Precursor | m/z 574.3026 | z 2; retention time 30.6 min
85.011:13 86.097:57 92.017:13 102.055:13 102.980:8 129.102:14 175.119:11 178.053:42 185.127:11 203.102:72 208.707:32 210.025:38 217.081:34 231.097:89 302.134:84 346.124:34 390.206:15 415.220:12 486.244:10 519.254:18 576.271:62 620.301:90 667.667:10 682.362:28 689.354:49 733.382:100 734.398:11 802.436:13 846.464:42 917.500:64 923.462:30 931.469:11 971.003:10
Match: TEALLTESQR (near certain)
Modifications: none; Formula: C47H82N14O19; Calculated monoisotopic mass: 1146.5881 Da; Error: +2.2 ppm; Intensity explained: 62%; Bond coverage: 7 of 9; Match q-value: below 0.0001; Organism: Amycolatopsis mediterranei; Order taken from the database: T1-E2, S8-Q9
Peak annotations:
86.097: imm. L/I
102.055: imm. E
175.119: y1
185.127: internal-AL
203.102: a2
217.081: internal-ES
231.097: b2
302.134: b3
390.206: y3
415.220: b4
519.254: y4
620.301: y5
733.382: y6
846.464: y7
917.500: y8

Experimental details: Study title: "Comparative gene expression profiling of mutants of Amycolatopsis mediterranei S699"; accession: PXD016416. Species of origin: Amycolatopsis mediterranei S699. Sample conditions: material: cells. Protein cleavage by trypsin. Note that the instrument was Q Exactive.